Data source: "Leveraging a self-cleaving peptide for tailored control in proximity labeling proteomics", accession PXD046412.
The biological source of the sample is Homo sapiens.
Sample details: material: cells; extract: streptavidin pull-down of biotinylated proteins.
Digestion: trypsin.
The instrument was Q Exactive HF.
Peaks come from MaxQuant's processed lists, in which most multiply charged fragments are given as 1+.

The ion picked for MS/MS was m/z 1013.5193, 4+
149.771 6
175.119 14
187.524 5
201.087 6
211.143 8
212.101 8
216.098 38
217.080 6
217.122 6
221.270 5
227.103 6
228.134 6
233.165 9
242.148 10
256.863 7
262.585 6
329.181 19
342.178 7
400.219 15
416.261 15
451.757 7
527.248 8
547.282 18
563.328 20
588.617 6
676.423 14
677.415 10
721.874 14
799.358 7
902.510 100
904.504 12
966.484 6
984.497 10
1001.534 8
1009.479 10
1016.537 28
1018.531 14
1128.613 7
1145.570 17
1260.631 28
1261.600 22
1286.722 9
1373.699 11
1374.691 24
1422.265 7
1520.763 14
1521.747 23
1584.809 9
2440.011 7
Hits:
  TNIAFLQNVLNNQQFLAGTVDTQFIDENPELFQLR | probable, 90%
Molecular formula: C182H280N48O57
Calculated mass: 4050.0487 Da
Matched intensity: 60%
Protein match: Pyruvate carboxylase, mitochondrial (PC, P11498)
Location: 457-491
Neutral mass: 4050.048 Da
Order taken from the database: T1-N2, L6-V9, L10-Q23, D26-E27, P29-E30, Q33-L34
Explained peaks: 175.119 (y1); 416.261 (y3); 563.328 (y4); 676.423 (y5); 902.510 (y7); 451.757 (y7^2); 1016.537 (y8); 1260.631 (y10); 1373.699 (y11); 1520.763 (y12); 216.098 (b2); 329.181 (b3); 400.219 (b4); 547.282 (b5); 1001.534 (b9); 984.497 (b9-NH3); 212.101 (NP internal); 217.080 (DT internal); 227.103 (PE internal); 228.134 (NI internal); 242.148 (LQ internal); 342.178 (QNV internal)